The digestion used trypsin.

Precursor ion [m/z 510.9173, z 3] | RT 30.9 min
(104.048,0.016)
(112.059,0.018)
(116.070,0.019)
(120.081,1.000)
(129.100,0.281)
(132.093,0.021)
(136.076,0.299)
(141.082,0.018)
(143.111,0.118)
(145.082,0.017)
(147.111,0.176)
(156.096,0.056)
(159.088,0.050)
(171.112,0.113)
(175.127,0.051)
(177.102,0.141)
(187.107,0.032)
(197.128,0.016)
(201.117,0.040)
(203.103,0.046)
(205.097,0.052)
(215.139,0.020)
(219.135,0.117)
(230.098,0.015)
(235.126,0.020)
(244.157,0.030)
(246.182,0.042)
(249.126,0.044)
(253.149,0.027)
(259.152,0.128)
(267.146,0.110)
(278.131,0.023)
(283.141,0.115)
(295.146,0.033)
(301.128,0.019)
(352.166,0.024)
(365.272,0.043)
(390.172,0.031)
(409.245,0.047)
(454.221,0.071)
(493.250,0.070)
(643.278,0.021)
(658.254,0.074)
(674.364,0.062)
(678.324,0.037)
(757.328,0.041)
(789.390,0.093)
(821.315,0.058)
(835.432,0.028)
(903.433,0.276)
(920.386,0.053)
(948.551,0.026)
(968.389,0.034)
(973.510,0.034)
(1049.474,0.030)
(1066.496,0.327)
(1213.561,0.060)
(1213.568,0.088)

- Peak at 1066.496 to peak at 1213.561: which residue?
  Taking the difference yields 147.065, in agreement with phenylalanine (F), residue mass 147.068.

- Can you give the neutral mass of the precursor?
  Subtract 1.00728 from the m/z and multiply the result by 3: 1529.730 Da.

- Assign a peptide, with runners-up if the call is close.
  LGFFYNDQHYVK
ID confidence: confident
Close rivals: none

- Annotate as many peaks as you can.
  147.111 -> y1 | 246.182 -> y2 | 409.245 -> y3 | 674.364 -> y5 | 789.390 -> y6 | 903.433 -> y7 | 1066.496 -> y8 | 1213.561 -> y9 | 171.112 -> b2 | 1049.474 -> y8-NH3 | 177.102 -> internal GF-CO | 205.097 -> internal GF | 295.146 -> internal FF | 301.128 -> internal HY | 352.166 -> internal GFF | 120.081 -> immonium F | 136.076 -> immonium Y

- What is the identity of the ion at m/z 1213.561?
  m/z 1213.561 = y9; the last 9 residues (FYNDQHYVK), charge 1+.

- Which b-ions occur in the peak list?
  b2.

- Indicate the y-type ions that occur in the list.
  y1, y2, y3, y5, y6, y7, y8 and y9.

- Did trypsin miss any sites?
  The peptide contains none.